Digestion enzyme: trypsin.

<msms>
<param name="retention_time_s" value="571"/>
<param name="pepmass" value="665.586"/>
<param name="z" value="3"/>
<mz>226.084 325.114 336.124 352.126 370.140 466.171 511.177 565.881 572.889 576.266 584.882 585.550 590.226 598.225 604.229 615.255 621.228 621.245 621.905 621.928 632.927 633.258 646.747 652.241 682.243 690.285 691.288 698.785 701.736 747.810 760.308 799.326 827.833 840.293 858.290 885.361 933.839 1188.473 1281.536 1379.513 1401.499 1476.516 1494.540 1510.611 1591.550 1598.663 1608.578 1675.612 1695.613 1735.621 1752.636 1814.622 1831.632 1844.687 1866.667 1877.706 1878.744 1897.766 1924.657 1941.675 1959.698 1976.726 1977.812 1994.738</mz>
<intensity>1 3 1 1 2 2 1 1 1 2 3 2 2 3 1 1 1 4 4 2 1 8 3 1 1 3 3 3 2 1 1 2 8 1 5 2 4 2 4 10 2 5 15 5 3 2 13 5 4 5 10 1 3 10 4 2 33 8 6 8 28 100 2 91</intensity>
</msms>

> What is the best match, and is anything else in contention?
1) QNGSNDSDRYS[Phospho]DNEEGK | very high, 98%

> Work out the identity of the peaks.
b2-NH3 (226.08) | b4-NH3 (370.14) | y8²⁺ (511.18) | y5 (576.27) | y15³⁺ (584.88) | b6-H2O (598.23) | precursor-H3PO4³⁺ (632.93) | y10²⁺ (646.75) | y6 (691.29) | y12-H3PO4²⁺ (698.79) | b12-NH3²⁺ (701.74) | y7-H3PO4 (760.31) | y14-H3PO4²⁺ (799.33) | y15-H3PO4²⁺ (827.83) | y7 (858.29) | y16²⁺ (933.84) | y11-H3PO4 (1281.54) | y11 (1379.51) | y12-H2O (1476.52) | y12 (1494.54) | y13-H3PO4 (1510.61) | y13-NH3 (1591.55) | y13 (1608.58) | y14 (1695.61) | y15-NH3 (1735.62) | y15 (1752.64) | y16 (1866.67) | precursor (1994.74)